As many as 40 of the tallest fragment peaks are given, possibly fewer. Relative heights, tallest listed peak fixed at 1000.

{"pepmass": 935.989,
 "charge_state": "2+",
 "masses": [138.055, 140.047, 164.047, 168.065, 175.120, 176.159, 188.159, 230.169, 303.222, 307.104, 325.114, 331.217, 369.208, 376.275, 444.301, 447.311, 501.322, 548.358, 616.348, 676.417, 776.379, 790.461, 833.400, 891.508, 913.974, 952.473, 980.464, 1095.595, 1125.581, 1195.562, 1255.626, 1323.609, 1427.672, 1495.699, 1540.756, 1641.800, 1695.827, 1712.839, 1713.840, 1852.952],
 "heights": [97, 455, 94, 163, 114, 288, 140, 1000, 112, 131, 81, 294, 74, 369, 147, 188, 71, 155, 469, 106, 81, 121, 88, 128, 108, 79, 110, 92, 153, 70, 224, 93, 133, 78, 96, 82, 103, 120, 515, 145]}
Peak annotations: 376.275 = y1 +K[+229.1629]; 447.311 = y2 +A; 548.358 = y3 +T; 676.417 = y4 +Q; 790.461 = y5 +N; 891.508 = y6 +T; 1095.595 = y8 +GF; 1255.626 = y9 +C[+57.0215]; 1427.672 = y11 +GD; 1540.756 = y12 +L; 331.217 = b1 +[+229.1629]-T; 444.301 = b2 +L; 501.322 = b3 +G; 616.348 = b4 +D; 776.379 = b5 +C[+57.0215]; 833.400 = b6 +G; 980.464 = b7 +F; 1195.562 = b9 +TN; 1323.609 = b10 +Q; 1495.699 = b12 +TA; 303.222 = a1; 952.473 = a7; 230.169 = cleaved tag
Candidate: [+229.1629]-TLGDC[+57.0215]GFTNQTAK[+229.1629]
Confidence: firm, 99%
PTMs: a TMT 6/10/11-plex tag on the N-terminus, carbamidomethylation on C5 and a TMT 6/10/11-plex tag on K13
Molecular formula: C74[13C]8H133N19[15N]2O26S
Monoisotopic mass: 1869.9660 Da
Bond coverage: 12 of 12
Source protein: Elongin-B (NEMVEDRAFT_v1g116912, A7SFY6)
Residues: 56-68
Organism: Nematostella vectensis
Neutral mass: 1869.963 Da

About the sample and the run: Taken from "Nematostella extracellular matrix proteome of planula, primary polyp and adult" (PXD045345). organism=Nematostella vectensis. Enzyme: trypsin. MS instrument: Q Exactive.